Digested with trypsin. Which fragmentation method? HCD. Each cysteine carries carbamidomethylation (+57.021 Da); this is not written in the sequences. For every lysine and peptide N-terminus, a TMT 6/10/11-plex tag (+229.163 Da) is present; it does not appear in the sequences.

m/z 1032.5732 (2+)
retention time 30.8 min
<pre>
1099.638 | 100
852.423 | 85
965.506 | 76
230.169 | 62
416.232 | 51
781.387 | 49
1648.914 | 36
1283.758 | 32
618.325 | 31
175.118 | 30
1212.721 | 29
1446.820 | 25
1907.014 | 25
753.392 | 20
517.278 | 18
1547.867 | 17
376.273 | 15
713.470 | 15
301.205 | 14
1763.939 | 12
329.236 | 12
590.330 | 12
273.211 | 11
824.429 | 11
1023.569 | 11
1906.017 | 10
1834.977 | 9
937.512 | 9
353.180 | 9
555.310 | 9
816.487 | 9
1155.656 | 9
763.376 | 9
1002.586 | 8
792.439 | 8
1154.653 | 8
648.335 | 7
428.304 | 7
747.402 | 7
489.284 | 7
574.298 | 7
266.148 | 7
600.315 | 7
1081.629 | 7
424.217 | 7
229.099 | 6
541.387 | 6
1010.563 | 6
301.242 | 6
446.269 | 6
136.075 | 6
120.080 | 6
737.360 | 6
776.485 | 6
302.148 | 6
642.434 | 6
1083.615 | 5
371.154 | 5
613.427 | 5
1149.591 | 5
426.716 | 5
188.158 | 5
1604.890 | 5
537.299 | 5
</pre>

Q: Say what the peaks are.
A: 175.118 = y1 +R | 446.269 = y4 +SAL | 816.487 = y8 | 1002.586 = y10 +SV | 1099.638 = y11 +P | 1212.721 = y12 +L | 1283.758 = y13 +A | 1446.820 = y14 +Y | 1547.867 = y15 +T | 1648.914 = y16 +T | 1763.939 = y17 +D | 301.205 = b1 +A | 416.232 = b2 +D | 517.278 = b3 +T | 618.325 = b4 +T | 781.387 = b5 +Y | 852.423 = b6 +A | 965.506 = b7 +L | 1149.591 = b9 +PS | 1081.629 = y11-H2O | 600.315 = b4-H2O | 763.376 = b5-H2O | 273.211 = a1 | 489.284 = a3 | 590.330 = a4 | 753.392 = a5 | 824.429 = a6 | 937.512 = a7 | 1023.569 = precursor-H2O++ | 555.310 = int(PSVSAL) | 136.075 = imm. Y | 230.169 = tag ion

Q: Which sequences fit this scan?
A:
1. ADTTYALPSVSALVSALR (99%)